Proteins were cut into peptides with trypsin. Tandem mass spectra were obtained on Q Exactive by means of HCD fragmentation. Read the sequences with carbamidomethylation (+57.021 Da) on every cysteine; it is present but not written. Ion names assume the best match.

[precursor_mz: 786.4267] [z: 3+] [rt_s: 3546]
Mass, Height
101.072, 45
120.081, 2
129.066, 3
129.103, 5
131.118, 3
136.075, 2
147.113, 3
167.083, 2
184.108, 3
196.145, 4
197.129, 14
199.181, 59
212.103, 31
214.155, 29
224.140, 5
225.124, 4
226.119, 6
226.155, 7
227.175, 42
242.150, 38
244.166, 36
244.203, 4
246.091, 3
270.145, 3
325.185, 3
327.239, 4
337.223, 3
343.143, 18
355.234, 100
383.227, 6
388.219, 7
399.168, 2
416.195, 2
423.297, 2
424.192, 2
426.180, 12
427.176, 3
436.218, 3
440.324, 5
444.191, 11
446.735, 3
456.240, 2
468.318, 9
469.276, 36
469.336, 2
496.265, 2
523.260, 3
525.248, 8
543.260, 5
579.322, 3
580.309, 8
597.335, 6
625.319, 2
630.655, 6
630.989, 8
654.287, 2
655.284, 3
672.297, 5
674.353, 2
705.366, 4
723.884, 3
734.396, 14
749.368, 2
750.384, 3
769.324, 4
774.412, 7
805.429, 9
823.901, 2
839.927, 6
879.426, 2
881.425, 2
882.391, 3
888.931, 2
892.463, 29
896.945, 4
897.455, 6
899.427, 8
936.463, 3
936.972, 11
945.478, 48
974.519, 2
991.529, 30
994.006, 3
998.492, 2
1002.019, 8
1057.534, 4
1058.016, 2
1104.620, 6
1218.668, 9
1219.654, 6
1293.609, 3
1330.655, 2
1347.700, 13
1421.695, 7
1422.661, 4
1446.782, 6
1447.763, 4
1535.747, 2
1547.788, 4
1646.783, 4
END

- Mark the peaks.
  m/z 147.113: y1
m/z 244.166: y2
m/z 469.276: y4
m/z 597.335: y5
m/z 734.396: y6
m/z 805.429: y7
m/z 892.463: y8
m/z 446.735: y8++
m/z 991.529: y9
m/z 496.265: y9++
m/z 1104.620: y10
m/z 1218.668: y11
m/z 1347.700: y12
m/z 674.353: y12++
m/z 1446.782: y13
m/z 723.884: y13++
m/z 774.412: y14++
m/z 839.927: y15++
m/z 896.945: y16++
m/z 945.478: y17++
m/z 1002.019: y18++
m/z 227.175: b2
m/z 355.234: b3
m/z 468.318: b4
m/z 129.103: y1-H2O
m/z 226.155: y2-H2O
m/z 580.309: y5-NH3
m/z 936.463: y17-H2O++
m/z 936.972: y17-NH3++
m/z 1057.534: y19-NH3++
m/z 337.223: b3-H2O
m/z 199.181: a2
m/z 327.239: a3
m/z 440.324: a4
m/z 184.108: internal-PN-CO
m/z 212.103: internal-PN
m/z 214.155: internal-LQ-CO
m/z 226.119: internal-QP
m/z 242.150: internal-LQ
m/z 246.091: internal-NM
m/z 325.185: internal-LPN
m/z 343.143: internal-PNM
m/z 424.192: internal-SAHQ
m/z 444.191: internal-PNMT
m/z 543.260: internal-PNMTV
m/z 672.297: internal-PNMTVE
m/z 101.072: imm Q
m/z 897.455: y16++ isotope

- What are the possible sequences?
  1. LLQLPNMTVENIVSAHQPQPK | 99%

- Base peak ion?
  m/z 355.234: b3, the first 3 residues (LLQ), charge 1+.

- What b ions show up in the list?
  b2, b3 and b4.